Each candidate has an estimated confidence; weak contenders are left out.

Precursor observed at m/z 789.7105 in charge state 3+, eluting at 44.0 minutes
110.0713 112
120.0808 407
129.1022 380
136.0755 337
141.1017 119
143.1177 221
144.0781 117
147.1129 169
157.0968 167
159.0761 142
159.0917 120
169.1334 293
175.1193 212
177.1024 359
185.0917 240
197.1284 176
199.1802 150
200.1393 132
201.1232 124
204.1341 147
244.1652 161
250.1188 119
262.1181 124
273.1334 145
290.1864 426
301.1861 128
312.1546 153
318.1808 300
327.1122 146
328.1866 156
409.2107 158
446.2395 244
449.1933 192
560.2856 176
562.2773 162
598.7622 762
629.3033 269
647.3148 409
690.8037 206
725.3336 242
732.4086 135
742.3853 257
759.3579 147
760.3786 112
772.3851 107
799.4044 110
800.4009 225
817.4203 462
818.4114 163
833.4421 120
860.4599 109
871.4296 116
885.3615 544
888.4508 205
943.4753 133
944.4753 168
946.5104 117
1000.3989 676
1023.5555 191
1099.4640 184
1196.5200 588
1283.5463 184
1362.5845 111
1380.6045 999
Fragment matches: 120.08 is Imm-F | 136.08 is Imm-Y | 157.10 is int PS-CO | 169.13 is int VP-CO | 175.12 is y(1) | 177.10 is a(1) | 185.09 is int PS | 197.13 is int VP | 201.12 is int SL | 290.19 is a(2) | 312.15 is int PVD | 318.18 is b(2) | 446.24 is b(3) | 449.19 is y(3) | 560.29 is b(4) | 562.28 is y(4) | 598.76 is y(9)^2 | 629.30 is b(5)-H2O | 647.31 is b(5) | 690.80 is y(11)^2 | 725.33 is y(5) | 742.39 is b(6)-H2O | 799.40 is b(7)-H2O | 800.40 is b(7)-NH3 | 817.42 is b(7) | 860.46 is a(8) | 871.43 is b(8)-NH3 | 885.36 is y(6) | 888.45 is b(8) | 1000.40 is y(7) | 1099.46 is y(8) | 1196.52 is y(9) | 1283.55 is y(10) | 1362.58 is y(11)-H2O | 1380.60 is y(11)
Interpretation: [+57.0215]-FLQNSLGAVPSPVDC[+57.0215]YLC[+57.0215]NR (prob. 0.70)

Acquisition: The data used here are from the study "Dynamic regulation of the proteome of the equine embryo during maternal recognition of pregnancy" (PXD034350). Species sampled: Equus caballus. Enzymatic digestion was performed using trypsin. Setup: Q Exactive HF, HCD.